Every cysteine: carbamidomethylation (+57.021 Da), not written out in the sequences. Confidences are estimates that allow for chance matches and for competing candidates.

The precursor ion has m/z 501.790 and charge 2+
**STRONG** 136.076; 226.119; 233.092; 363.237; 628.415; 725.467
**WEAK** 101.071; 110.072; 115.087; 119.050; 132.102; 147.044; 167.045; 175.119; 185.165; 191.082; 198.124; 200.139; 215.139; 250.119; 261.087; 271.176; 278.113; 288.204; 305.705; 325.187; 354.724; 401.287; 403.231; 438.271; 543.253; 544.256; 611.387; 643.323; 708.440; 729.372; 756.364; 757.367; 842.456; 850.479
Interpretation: YNPQVIIR, probability 0.99
Modifications: none
Chemical formula: C46H75N13O12
Intensity explained: 72%
Bonds covered: 5 of 7
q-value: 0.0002
From protein: Laminin subunit alpha-2 (LAMA2, P24043)
Location: 1270-1277
Termini: one end was not made by the enzyme
Explained peaks:
ion	m/z
imm Q	101.07
imm Y	136.08
y1	175.12
internal-PQ-CO	198.12
internal-PQ	226.12
a2	250.12
b2-NH3	261.09
y2-NH3	271.18
b2	278.11
y2	288.20
internal-PQV	325.19
y6-NH3++	354.72
y6++	363.24
y3	401.29
internal-PQVI	438.27
y5-NH3	611.39
y5	628.42
y6-NH3	708.44
y6	725.47

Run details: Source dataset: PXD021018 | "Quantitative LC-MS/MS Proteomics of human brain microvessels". The sample derives from Homo sapiens. Experimental condition: material: brain microvessels; extract: tryptic peptides (FASP). Proteolytic enzyme: trypsin. Fragmentation: HCD; instrument: Q Exactive HF.